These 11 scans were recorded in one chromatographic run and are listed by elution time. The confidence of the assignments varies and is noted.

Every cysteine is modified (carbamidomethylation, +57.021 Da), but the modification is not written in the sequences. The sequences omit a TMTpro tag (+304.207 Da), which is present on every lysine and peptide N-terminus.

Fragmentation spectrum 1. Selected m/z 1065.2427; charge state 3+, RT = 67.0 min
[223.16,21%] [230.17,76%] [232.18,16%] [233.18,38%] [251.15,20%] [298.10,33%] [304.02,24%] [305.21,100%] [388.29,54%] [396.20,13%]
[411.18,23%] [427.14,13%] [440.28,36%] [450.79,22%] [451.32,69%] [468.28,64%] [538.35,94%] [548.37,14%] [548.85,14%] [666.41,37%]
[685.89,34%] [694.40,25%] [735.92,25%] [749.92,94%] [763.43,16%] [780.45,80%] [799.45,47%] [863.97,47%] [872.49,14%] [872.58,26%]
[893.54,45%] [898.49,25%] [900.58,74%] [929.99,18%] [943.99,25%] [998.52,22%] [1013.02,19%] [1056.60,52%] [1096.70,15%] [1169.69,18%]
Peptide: YKPVCNQVECHLYLNQSK picked at isotope +1 (very high, 99%)
Formula: C123[13C]21H229N31[15N]6O39S2
Theoretical neutral mass: 3191.7041 Da
Backbone bonds with an ion: 15 of 17
Neutral mass: 3192.706 Da (M+1 peak)
Marked peaks: 223.16 [HL-CO internal], 251.15 [HL internal], 298.10 [CH internal], 305.21 [cleaved tag], 411.18 [CHL internal], 427.14 [ECH internal], 440.28 [a1], 450.79 [b2++], 451.32 [y1], 468.28 [b1], 538.35 [y2], 548.85 [b4++], 666.41 [y3], 685.89 [b6++], 749.92 [b7++], 763.43 [y4-NH3], 780.45 [y4], 799.45 [b8++], 863.97 [b9++], 872.58 [a2], 893.54 [y5], 900.58 [b2], 943.99 [b10++], 1056.60 [y6], 1096.70 [b4], 1169.69 [y7]

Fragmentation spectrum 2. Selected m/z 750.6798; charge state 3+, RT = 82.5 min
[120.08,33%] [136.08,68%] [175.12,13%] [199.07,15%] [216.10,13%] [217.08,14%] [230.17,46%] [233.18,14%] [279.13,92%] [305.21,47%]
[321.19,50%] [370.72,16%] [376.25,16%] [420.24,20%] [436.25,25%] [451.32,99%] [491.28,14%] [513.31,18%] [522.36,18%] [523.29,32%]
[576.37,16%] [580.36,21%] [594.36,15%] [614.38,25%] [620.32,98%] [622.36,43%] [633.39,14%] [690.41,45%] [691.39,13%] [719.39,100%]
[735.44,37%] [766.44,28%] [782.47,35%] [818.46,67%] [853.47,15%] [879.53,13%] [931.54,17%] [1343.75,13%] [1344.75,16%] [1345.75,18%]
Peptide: DAEVVLCGGTESM[+15.9949]SQSPY (high, 90%)
Formula: C87[13C]7H149N21[15N]2O36S2
Theoretical neutral mass: 2249.0153 Da
Precursor error: +1.0 ppm
Backbone bonds with an ion: 7 of 17
Neutral mass: 2249.018 Da
Marked peaks: 136.08 [imm Y], 216.10 [GGT internal], 279.13 [y2], 305.21 [cleaved tag], 420.24 [b1], 491.28 [b2], 620.32 [b3], 691.39 [a4], 719.39 [b4], 818.46 [b5], 931.54 [b6]

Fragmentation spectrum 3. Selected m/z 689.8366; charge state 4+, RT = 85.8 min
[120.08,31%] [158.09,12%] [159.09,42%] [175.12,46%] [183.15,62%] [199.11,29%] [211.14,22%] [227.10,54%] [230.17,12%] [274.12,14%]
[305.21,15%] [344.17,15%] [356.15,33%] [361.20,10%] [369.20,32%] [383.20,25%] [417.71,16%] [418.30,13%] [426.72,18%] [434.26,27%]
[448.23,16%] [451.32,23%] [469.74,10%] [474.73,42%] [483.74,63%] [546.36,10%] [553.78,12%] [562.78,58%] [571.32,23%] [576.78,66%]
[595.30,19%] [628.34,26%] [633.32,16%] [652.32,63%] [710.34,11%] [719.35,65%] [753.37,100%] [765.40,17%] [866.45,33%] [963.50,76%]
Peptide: EHGHSNWLGDPEEPLTGFSWR picked at isotope +1 (very high, 99%)
Formula: C118[13C]7H176N32[15N]2O37
Theoretical neutral mass: 2754.3111 Da
Backbone bonds with an ion: 17 of 20
Neutral mass: 2755.317 Da (M+1 peak)
Marked peaks: 120.08 [imm F], 158.09 [y1-NH3], 159.09 [imm W], 175.12 [y1], 183.15 [PL-CO internal], 199.11 [PE-CO internal], 211.14 [PL internal], 227.10 [PE internal], 274.12 [SW internal], 305.21 [cleaved tag], 344.17 [y2-NH3], 356.15 [PEE internal], 361.20 [y2], 383.20 [b4++], 417.71 [b5-H2O++], 426.72 [b5++], 434.26 [b1], 448.23 [y3], 474.73 [b6-H2O++], 483.74 [b6++], 571.32 [b2], 576.78 [b7++], 595.30 [y4], 628.34 [b3], 633.32 [b8++], 652.32 [y5], 710.34 [b10-H2O++], 719.35 [b10++], 753.37 [y6], 765.40 [b4], 866.45 [y7], 963.50 [y8]

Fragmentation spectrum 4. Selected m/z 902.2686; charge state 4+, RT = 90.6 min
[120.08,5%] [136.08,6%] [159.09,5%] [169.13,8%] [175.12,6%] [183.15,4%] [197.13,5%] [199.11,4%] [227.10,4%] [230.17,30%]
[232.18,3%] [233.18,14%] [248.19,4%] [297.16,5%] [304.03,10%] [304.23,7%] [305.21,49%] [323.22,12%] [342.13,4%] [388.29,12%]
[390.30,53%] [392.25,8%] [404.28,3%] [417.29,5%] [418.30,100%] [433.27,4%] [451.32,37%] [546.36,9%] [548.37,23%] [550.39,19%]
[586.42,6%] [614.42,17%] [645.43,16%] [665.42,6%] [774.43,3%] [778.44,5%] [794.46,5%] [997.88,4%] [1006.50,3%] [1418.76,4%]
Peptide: IPVPEDKYTALVDAEEKEDVK picked at isotope +1 (high, 90%)
Formula: C138[13C]28H270N28[15N]8O50
Theoretical neutral mass: 3604.0394 Da
Backbone bonds with an ion: 7 of 20
Neutral mass: 3605.045 Da (M+1 peak)
Marked peaks: 136.08 [imm Y], 169.13 [PV-CO internal], 197.13 [PV internal], 199.11 [PE-CO internal], 227.10 [PE internal], 305.21 [cleaved tag], 342.13 [PED internal], 390.30 [a1], 418.30 [b1], 451.32 [y1], 550.39 [y2], 586.42 [a3], 614.42 [b3], 665.42 [y3], 774.43 [PEDK internal], 778.44 [y8++], 794.46 [y4], 997.88 [y18+++]

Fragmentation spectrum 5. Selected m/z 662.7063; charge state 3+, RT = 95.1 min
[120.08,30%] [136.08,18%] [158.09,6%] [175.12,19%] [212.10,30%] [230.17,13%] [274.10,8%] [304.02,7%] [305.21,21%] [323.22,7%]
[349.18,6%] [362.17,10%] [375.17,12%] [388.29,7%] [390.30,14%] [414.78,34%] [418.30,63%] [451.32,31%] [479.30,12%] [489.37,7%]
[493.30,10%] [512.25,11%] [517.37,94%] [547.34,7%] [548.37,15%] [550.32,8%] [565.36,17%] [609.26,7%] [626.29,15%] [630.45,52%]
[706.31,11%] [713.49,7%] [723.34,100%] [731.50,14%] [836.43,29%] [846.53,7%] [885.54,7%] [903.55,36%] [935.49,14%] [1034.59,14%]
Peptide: LVITN[+0.9840]GM[+15.9949]VIPNYSSR picked at isotope +1 (moderate, 80%) or LVITNGM[+15.9949]VIPNYSSR picked at isotope +2 (very low, 5%)
Neutral mass: 1985.097 Da (M+1 peak)
Marked peaks (first sequence): 136.08 [imm Y], 158.09 [y1-NH3], 175.12 [y1], 212.10 [PN internal], 274.10 [TN[+0.9840]G internal], 305.21 [cleaved tag], 349.18 [y3], 362.17 [y6++], 375.17 [PNY internal], 390.30 [a1], 418.30 [b1], 489.37 [a2], 512.25 [y4], 517.37 [b2], 609.26 [y5-NH3], 626.29 [y5], 630.45 [b3], 706.31 [y6-NH3], 713.49 [b4-H2O], 723.34 [y6], 731.50 [b4], 836.43 [y7], 846.53 [b5], 885.54 [b6-H2O], 903.55 [b6], 935.49 [y8]

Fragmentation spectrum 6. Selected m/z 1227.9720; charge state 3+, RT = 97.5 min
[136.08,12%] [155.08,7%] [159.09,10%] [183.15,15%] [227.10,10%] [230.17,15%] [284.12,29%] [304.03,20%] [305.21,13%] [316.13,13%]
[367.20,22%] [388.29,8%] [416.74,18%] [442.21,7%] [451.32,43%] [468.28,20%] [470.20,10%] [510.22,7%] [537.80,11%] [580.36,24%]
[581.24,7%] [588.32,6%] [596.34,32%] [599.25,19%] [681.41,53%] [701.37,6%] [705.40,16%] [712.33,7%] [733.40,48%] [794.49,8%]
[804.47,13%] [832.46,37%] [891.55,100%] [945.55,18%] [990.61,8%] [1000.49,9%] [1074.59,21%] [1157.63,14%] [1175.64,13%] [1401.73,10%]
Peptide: YQHVIETPEPGEWELSGYEAAVPITEK picked at isotope +1 (very high, 99%)
Formula: C156[13C]14H256N34[15N]4O52
Theoretical neutral mass: 3679.8907 Da
Backbone bonds with an ion: 15 of 26
Neutral mass: 3680.894 Da (M+1 peak)
Marked peaks: 136.08 [imm Y], 155.08 [PG internal], 159.09 [imm W], 227.10 [PE internal], 284.12 [EPG internal], 305.21 [cleaved tag], 316.13 [EW internal], 367.20 [b3++], 416.74 [b4++], 451.32 [y1], 468.28 [b1], 470.20 [PGEW internal], 510.22 [PEPGE internal], 537.80 [b6++], 580.36 [y2], 588.32 [b7++], 596.34 [b2], 599.25 [PGEWE internal], 681.41 [y3], 701.37 [b9++], 705.40 [a3], 712.33 [PGEWEL internal], 733.40 [b3], 794.49 [y4], 804.47 [a4], 832.46 [b4], 891.55 [y5], 945.55 [b5], 990.61 [y6], 1000.49 [b14++], 1074.59 [b6], 1157.63 [b7-H2O], 1175.64 [b7], 1401.73 [b9]

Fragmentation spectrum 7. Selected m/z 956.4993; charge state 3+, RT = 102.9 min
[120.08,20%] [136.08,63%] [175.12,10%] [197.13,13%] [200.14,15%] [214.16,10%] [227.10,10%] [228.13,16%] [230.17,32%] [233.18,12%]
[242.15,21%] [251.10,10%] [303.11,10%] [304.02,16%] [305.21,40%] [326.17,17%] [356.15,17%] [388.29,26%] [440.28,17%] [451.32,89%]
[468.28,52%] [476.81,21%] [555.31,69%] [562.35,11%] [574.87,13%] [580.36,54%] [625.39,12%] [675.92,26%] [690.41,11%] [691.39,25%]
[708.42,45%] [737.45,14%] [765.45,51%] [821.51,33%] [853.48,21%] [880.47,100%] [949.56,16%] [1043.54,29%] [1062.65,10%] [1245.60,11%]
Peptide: YSPIDYSDGSGMNLLQIQEK picked at isotope +1 (very high, 99%)
Formula: C114[13C]14H202N26[15N]4O41S
Theoretical neutral mass: 2865.4716 Da
Backbone bonds with an ion: 12 of 19
Neutral mass: 2866.476 Da (M+1 peak)
Marked peaks: 136.08 [imm Y], 200.14 [NL-CO internal], 214.16 [LQ-CO internal], 228.13 [NL internal], 242.15 [LQ internal], 251.10 [YS internal], 303.11 [GMN internal], 305.21 [cleaved tag], 326.17 [PID internal], 440.28 [a1], 451.32 [y1], 468.28 [b1], 555.31 [b2], 562.35 [y2-H2O], 580.36 [y2], 690.41 [y3-H2O], 691.39 [y3-NH3], 708.42 [y3], 737.45 [a4], 765.45 [b4], 821.51 [y4], 880.47 [b5], 949.56 [y5], 1043.54 [b6], 1062.65 [y6], 1245.60 [b8]

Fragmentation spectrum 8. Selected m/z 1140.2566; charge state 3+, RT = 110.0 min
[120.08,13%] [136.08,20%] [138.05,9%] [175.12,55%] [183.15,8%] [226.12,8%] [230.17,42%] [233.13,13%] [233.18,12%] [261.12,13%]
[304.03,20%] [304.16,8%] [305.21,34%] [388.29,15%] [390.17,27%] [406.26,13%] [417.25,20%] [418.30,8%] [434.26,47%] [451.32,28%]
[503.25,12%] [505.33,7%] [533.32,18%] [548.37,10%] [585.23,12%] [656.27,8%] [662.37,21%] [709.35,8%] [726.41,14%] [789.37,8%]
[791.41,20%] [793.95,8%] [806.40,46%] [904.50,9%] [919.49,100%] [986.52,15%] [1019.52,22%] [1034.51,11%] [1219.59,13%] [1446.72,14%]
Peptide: EVEEIDKYLEDQVNADLPYEIER picked at isotope +1 (very high, 99%)
Formula: C139[13C]14H239N31[15N]4O52
Theoretical neutral mass: 3416.7484 Da
Backbone bonds with an ion: 16 of 22
Neutral mass: 3417.748 Da (M+1 peak)
Marked peaks: 136.08 [imm Y], 175.12 [y1], 233.13 [PY-CO internal], 261.12 [PY internal], 304.16 [y2], 305.21 [cleaved tag], 390.17 [PYE internal], 406.26 [a1], 417.25 [y3], 434.26 [b1], 503.25 [LPYE internal], 505.33 [a2], 533.32 [b2], 662.37 [b3], 709.35 [y5], 726.41 [b7++], 789.37 [y6-NH3], 791.41 [b4], 806.40 [y6], 904.50 [b5], 919.49 [y7], 986.52 [b11++], 1019.52 [b6], 1034.51 [y8], 1219.59 [y10], 1446.72 [y12]

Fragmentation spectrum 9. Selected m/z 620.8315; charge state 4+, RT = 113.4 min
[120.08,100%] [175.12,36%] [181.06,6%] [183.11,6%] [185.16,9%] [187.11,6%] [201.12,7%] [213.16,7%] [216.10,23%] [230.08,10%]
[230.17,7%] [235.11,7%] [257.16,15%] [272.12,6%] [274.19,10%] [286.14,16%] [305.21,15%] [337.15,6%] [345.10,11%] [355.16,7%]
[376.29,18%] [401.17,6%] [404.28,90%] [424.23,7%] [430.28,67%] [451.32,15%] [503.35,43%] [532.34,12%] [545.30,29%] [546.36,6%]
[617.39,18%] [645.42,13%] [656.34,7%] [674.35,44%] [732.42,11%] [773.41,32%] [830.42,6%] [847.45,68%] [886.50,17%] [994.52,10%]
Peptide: VVNDDFSQVADVLVEDGVVR picked at isotope +1 (very high, 99%)
Formula: C102[13C]7H176N26[15N]2O37
Theoretical neutral mass: 2478.2927 Da
Backbone bonds with an ion: 13 of 19
Neutral mass: 2479.297 Da (M+1 peak)
Marked peaks: 120.08 [imm F], 175.12 [y1], 185.16 [VL-CO internal], 213.16 [VL internal], 216.10 [SQ internal], 230.08 [ND internal], 235.11 [FS internal], 257.16 [y2-NH3], 272.12 [DGV internal], 274.19 [y2], 286.14 [VAD internal], 305.21 [cleaved tag], 345.10 [NDD internal], 376.29 [a1], 401.17 [VEDG internal], 404.28 [b1], 430.28 [y4], 503.35 [b2], 545.30 [y5], 617.39 [b3], 656.34 [y6-H2O], 674.35 [y6], 732.42 [b4], 773.41 [y7], 830.42 [b5-NH3], 847.45 [b5], 886.50 [y8], 994.52 [b6]

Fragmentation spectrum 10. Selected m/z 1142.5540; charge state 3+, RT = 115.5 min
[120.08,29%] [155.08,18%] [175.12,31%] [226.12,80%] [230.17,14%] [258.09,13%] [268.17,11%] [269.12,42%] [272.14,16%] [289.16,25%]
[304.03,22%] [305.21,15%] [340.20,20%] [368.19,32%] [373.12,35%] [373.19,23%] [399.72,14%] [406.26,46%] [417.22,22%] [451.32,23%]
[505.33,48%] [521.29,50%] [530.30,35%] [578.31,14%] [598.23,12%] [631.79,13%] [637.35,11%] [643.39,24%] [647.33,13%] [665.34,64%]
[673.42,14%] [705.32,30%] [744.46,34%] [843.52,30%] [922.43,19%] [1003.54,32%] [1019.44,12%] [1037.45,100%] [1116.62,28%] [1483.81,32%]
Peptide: TN[+0.9840]GSPCDPQFIMGCAPGNVICSIILQNR picked at isotope +1 (high, 90%)
Formula: C138[13C]7H235N39[15N]2O46S4
Theoretical neutral mass: 3423.6368 Da
Backbone bonds with an ion: 14 of 27
Neutral mass: 3424.640 Da (M+1 peak)
Marked peaks: 120.08 [imm F], 155.08 [PG internal], 175.12 [y1], 226.12 [PQ internal], 258.09 [PC internal], 269.12 [PGN internal], 272.14 [y2-NH3], 289.16 [y2], 305.21 [cleaved tag], 368.19 [PGNV internal], 373.12 [PCD internal], 373.19 [PQF internal], 406.26 [b1], 417.22 [y3], 521.29 [b2], 530.30 [y4], 578.31 [b3], 598.23 [PCDPQ internal], 637.35 [a4], 643.39 [y5], 647.33 [b4-H2O], 665.34 [b4], 922.43 [b6], 1003.54 [y8], 1019.44 [b7-H2O], 1037.45 [b7], 1116.62 [y9], 1483.81 [y13]

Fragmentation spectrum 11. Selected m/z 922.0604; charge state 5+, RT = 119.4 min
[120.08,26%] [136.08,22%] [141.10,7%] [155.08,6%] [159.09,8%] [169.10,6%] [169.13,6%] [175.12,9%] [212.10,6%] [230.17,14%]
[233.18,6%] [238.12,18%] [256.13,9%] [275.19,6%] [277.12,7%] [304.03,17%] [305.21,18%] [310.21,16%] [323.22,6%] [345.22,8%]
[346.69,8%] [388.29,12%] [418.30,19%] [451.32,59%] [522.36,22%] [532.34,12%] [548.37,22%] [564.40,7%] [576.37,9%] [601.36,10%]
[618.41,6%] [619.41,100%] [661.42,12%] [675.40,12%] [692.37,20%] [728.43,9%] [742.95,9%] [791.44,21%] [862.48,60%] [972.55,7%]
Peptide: INCVAPGTIYSQTAVDNYGELGQTMFEM[+15.9949]AFENIPAK picked at isotope +2 (low, 40%) or INCVAPGTIYSQTAVDNYGELGQTM[+15.9949]FEMAFENIPAK picked at isotope +2 (very low, 20%)
Neutral mass: 4605.266 Da (M+2 peak)
Marked peaks (first sequence): 120.08 [imm F], 136.08 [imm Y], 141.10 [AP-CO internal], 155.08 [PG internal], 169.10 [AP internal], 238.12 [PGT-H2O internal], 256.13 [PGT internal], 277.12 [FE internal], 305.21 [cleaved tag], 310.21 [y3++], 418.30 [b1], 451.32 [y1], 522.36 [y2], 532.34 [b2], 619.41 [y3], 692.37 [b3], 791.44 [b4], 862.48 [b5]

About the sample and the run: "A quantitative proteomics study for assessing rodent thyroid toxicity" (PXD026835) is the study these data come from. The analysed material came from Rattus norvegicus. Sample conditions: strain: Wistar (RjHan:WI), male; material: liver; fraction: 2. Proteolysis: trypsin. Instrument: Q Exactive HF; fragmentation: HCD.